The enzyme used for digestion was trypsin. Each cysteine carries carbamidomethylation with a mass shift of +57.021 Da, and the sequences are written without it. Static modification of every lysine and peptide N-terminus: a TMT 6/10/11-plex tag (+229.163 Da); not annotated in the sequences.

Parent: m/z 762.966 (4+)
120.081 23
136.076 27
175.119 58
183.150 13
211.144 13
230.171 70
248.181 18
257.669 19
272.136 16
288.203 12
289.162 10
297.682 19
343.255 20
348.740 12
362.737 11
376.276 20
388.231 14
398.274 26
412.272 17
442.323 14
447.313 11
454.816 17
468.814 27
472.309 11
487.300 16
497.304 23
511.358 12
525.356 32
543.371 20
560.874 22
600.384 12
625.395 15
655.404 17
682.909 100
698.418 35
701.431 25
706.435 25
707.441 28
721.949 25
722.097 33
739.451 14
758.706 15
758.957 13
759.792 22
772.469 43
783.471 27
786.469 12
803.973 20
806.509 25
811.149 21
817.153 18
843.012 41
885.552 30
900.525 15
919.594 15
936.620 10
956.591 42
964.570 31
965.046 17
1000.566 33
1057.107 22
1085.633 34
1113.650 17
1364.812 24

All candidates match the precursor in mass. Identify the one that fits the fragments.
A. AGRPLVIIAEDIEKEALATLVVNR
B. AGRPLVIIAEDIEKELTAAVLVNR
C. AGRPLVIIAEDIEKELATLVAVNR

Pick A, AGRPLVIIAEDIEKEALATLVVNR. Matching b and y ions: 36 for A, 29 for B and 29 for C.

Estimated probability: 0.99
Matched peaks: [(175.119, "y1"), (289.162, "y2"), (388.231, "y3"), (487.300, "y4"), (600.384, "y5"), (701.431, "y6"), (772.469, "y7"), (885.552, "y8"), (956.591, "y9"), (1085.633, "y10"), (721.949, "y11++"), (786.469, "y12++"), (843.012, "y13++"), (900.525, "y14++"), (965.046, "y15++"), (1000.566, "y16++"), (1057.107, "y17++"), (1113.650, "y18++"), (257.669, "b3++"), (362.737, "b5++"), (412.272, "b6++"), (936.620, "b7"), (468.814, "b7++"), (525.356, "b8++"), (560.874, "b9++"), (625.395, "b10++"), (1364.812, "b11"), (682.909, "b11++"), (739.451, "b12++"), (803.973, "b13++"), (655.404, "b14+++"), (698.418, "b15+++"), (722.097, "b16+++"), (759.792, "b17+++"), (783.471, "b18+++"), (817.153, "b19+++"), (272.136, "y2-NH3"), (497.304, "b3-NH3"), (297.682, "b4-NH3++"), (707.441, "b5-NH3"), (806.509, "b6-NH3"), (919.594, "b7-NH3"), (758.706, "precursor-NH3++++"), (183.150, "internal PL-CO"), (211.144, "internal PL"), (230.171, "tag ion"), (758.957, "precursor-NH3++++ isotope")]